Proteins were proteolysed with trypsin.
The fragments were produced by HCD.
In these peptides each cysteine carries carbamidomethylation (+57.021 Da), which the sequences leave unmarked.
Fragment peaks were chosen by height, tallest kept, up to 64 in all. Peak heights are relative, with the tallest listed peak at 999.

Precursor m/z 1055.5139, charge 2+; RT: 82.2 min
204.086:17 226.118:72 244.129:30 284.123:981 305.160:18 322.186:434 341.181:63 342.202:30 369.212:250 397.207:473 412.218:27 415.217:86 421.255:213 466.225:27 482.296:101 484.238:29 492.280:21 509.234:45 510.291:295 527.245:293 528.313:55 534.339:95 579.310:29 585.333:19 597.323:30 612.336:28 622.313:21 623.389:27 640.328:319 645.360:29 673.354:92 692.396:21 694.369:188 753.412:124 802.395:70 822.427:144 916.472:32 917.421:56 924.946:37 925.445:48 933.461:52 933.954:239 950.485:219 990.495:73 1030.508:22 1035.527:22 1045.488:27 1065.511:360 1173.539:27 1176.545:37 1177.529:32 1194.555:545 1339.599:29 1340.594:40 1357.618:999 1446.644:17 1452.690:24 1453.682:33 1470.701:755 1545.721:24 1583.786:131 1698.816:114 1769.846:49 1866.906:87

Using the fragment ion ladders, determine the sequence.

Precursor neutral mass is 2109.013 Da (m/z 1055.5139, charge state 2+).

The y series is read from the C-terminus and starts from water plus a proton (19.018):
y2 322.186: +303.168 = a gap, perhaps F + R
y3 421.255: +99.069 = V
y4 534.339: +113.084 = L/I
y5 694.369: +160.030 = C(+57.02)
y6 822.427: +128.058 = Q
y7 950.485: +128.058 = Q
y8 1065.511: +115.026 = D
y9 1194.555: +129.044 = E
y10 1357.618: +163.063 = Y
y11 1470.701: +113.083 = L/I
y12 1583.786: +113.085 = L/I
y13 1698.816: +115.030 = D
y14 1769.846: +71.030 = A
y15 1866.906: +97.060 = P
From: last y ion; to: whole peptide (MH+); difference: 243.11 = a gap, perhaps D + K, or G + W, or R + S

Take a proton (1.007) as the start and read the b series from the N-terminus:
b2 244.129: +243.122 = a gap, perhaps D + K, or R + S
b3 341.181: +97.052 = P
b4 412.218: +71.037 = A
b5 527.245: +115.027 = D
b6 640.328: +113.083 = L/I
b7 753.412: +113.084 = L/I
b8 916.472: +163.060 = Y

What the steps support is <gap 243.122>PADLLYEDQQCLV<gap 303.168>; they leave the rest open. Mass does not tell L from I, so L stands for either.

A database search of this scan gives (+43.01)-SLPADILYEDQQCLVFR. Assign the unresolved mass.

Gap 243.122 -> (+43.01)-SL (243.122)
Gap 303.168 -> FR (303.170)
Whole peptide: calculated 2109.020 Da, measured 2109.013.

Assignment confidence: high
Identified fragments: {"322.186": "y2 +FR", "421.255": "y3 +V", "534.339": "y4 +L", "694.369": "y5 +C", "822.427": "y6 +Q", "950.485": "y7 +Q", "1065.511": "y8 +D", "1194.555": "y9 +E", "1357.618": "y10 +Y", "1470.701": "y11 +L", "1583.786": "y12 +I", "1698.816": "y13 +D", "1769.846": "y14 +A", "1866.906": "y15 +P", "933.954": "y15²⁺", "990.495": "y16²⁺ +L", "244.129": "b2 +(+43.01)-SL", "341.181": "b3 +P", "412.218": "b4 +A", "527.245": "b5 +D", "640.328": "b6 +I", "753.412": "b7 +L", "916.472": "b8 +Y", "305.160": "y2-NH3", "933.461": "y7-NH3", "1176.545": "y9-H2O", "1177.529": "y9-NH3", "1339.599": "y10-H2O", "1340.594": "y10-NH3", "1452.690": "y11-H2O", "1453.682": "y11-NH3", "924.946": "y15-H2O²⁺", "925.445": "y15-NH3²⁺", "226.118": "b2-H2O", "509.234": "b5-H2O", "622.313": "b6-H2O", "612.336": "a6", "284.123": "int PAD", "342.202": "int DIL", "397.207": "int LPAD", "510.291": "int PADIL", "673.354": "int PADILY"}